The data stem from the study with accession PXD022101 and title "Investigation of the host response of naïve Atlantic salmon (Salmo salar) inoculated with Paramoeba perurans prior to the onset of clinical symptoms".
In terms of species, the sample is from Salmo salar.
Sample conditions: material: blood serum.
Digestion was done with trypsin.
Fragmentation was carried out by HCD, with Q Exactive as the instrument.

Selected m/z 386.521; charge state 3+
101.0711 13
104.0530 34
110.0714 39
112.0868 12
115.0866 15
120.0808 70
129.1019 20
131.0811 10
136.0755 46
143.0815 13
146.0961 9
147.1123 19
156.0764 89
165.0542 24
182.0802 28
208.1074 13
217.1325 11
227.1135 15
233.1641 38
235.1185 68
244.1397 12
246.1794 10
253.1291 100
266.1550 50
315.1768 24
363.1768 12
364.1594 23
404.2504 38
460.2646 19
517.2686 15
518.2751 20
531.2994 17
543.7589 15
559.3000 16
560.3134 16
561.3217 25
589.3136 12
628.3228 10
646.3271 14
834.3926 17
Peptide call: ASRPFSMQPH
ID confidence: secure, 99%
Close rivals: none
Elemental formula: C50H76N16O14S
Matched intensity: 55%
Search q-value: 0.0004
Precursor neutral mass: 1156.541 Da
Order not shown by the fragments: S2-R3, P4-F5, M7-Q8
Assigned peaks:
101.0711 13 immonium Q
104.0530 34 immonium M
110.0714 39 immonium H
112.0868 12 immonium R-NH3
115.0866 15 ?
120.0808 70 immonium F
129.1019 20 ?
131.0811 10 a2
136.0755 46 ?
143.0815 13 ?
146.0961 9 ?
147.1123 19 ?
156.0764 89 y1
165.0542 24 ?
182.0802 28 ?
208.1074 13 ?
217.1325 11 ?
227.1135 15 ?
233.1641 38 ?
235.1185 68 y2-H2O
244.1397 12 internal SR
246.1794 10 ?
253.1291 100 y2
266.1550 50 ?
315.1768 24 b3
363.1768 12 y3-H2O
364.1594 23 y3-NH3
404.2504 38 ?
460.2646 19 ?
517.2686 15 ?
518.2751 20 ?
531.2994 17 a5
543.7589 15 y9(2+)
559.3000 16 b5
560.3134 16 ?
561.3217 25 ?
589.3136 12 ?
628.3228 10 b6-H2O
646.3271 14 b6
834.3926 17 ?